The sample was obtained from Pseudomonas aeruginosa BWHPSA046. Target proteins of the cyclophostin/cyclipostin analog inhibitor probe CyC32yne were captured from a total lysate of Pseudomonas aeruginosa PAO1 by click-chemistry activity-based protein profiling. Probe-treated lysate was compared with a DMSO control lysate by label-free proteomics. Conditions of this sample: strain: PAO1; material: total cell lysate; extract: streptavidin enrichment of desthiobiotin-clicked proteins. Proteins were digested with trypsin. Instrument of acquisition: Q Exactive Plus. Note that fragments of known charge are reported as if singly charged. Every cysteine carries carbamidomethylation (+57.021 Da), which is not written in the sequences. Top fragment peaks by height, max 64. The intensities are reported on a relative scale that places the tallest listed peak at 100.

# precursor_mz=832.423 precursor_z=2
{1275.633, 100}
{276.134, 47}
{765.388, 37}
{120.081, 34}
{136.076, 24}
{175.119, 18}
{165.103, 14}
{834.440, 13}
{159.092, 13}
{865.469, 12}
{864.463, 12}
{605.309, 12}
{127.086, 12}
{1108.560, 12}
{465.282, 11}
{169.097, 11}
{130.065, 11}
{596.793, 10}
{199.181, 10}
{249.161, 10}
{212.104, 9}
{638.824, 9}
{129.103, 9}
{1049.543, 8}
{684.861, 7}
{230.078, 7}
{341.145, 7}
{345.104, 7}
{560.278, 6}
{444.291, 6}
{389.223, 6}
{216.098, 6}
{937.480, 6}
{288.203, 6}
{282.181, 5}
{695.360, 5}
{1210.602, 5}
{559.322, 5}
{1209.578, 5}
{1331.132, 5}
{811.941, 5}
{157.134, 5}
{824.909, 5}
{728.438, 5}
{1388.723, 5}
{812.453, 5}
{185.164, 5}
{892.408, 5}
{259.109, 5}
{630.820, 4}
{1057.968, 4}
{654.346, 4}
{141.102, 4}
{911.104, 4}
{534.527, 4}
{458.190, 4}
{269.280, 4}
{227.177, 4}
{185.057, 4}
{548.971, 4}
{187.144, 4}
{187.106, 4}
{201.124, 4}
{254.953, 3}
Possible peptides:
1) FQLPENAVAGGYELR (99%)
Modifications: none | Molecular formula: C75H114N20O23 | Matched intensity: 49% | Protein: Alpha-2-macroglobulin homolog (PA4489, Q9HVT2) | Protein positions: 400-414 | Protein's organism: Pseudomonas aeruginosa | Precursor neutral mass: 1662.831 Da | Order not fixed by the main ion series: F1-Q2, P4-E5, N6-A7, A9-E13
Annotation:
imm F	120.08
imm Y	136.08
y1	175.12
b2-NH3	259.11
b2	276.13
y2	288.20
internal PEN	341.15
b3	389.22
y7	765.39
y8	864.46
y8 M+1	865.47
y10	1049.54
y12	1275.63
y13	1388.72